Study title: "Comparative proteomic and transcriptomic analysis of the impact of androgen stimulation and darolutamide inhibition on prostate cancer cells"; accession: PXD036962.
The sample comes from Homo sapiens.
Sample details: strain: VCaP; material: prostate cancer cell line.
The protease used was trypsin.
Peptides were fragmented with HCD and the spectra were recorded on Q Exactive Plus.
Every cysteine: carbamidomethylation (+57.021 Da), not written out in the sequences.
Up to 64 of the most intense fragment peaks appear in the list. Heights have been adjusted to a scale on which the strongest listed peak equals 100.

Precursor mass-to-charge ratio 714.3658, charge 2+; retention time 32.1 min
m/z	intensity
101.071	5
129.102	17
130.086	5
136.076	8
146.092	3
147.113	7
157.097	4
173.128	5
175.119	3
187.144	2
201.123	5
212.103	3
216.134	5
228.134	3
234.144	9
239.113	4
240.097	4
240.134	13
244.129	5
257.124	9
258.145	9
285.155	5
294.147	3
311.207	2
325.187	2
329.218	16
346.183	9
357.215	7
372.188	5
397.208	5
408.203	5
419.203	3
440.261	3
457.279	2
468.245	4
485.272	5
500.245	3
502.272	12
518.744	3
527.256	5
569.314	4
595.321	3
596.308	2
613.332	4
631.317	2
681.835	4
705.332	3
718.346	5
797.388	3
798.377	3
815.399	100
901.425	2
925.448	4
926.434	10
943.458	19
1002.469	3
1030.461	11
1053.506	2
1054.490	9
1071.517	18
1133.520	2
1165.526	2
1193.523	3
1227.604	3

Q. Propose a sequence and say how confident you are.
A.
  LSGVQQPSEGVGGGR - high, 99%

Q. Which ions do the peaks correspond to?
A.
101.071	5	imm(Q)
129.102	17	internal GV-CO
130.086	5	n/a
136.076	8	n/a
146.092	3	n/a
147.113	7	n/a
157.097	4	internal GV
173.128	5	a2
175.119	3	y1
187.144	2	n/a
201.123	5	b2
212.103	3	n/a
216.134	5	n/a
228.134	3	internal VQ
234.144	9	n/a
239.113	4	n/a
240.097	4	n/a
240.134	13	b3-H2O
244.129	5	internal SGV
257.124	9	internal QQ
258.145	9	b3
285.155	5	internal GVQ
294.147	3	n/a
311.207	2	n/a
325.187	2	n/a
329.218	16	a4
346.183	9	y4
357.215	7	b4
372.188	5	internal SGVQ
397.208	5	n/a
408.203	5	y9²⁺
419.203	3	n/a
440.261	3	n/a
457.279	2	a5
468.245	4	b5-NH3
485.272	5	b5
500.245	3	n/a
502.272	12	y6
518.744	3	n/a
527.256	5	y11-H2O²⁺
569.314	4	n/a
595.321	3	b6-H2O
596.308	2	b6-NH3
613.332	4	b6
631.317	2	y7
681.835	4	n/a
705.332	3	n/a
718.346	5	y8
797.388	3	y9-H2O
798.377	3	y9-NH3
815.399	100	y9
901.425	2	n/a
925.448	4	y10-H2O
926.434	10	y10-NH3
943.458	19	y10
1002.469	3	n/a
1030.461	11	n/a
1053.506	2	y11-H2O
1054.490	9	y11-NH3
1071.517	18	y11
1133.520	2	n/a
1165.526	2	n/a
1193.523	3	n/a
1227.604	3	y13

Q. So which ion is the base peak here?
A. The signal at m/z 815.399 is annotated y9: the last 9 residues (PSEGVGGGR), charge 1+.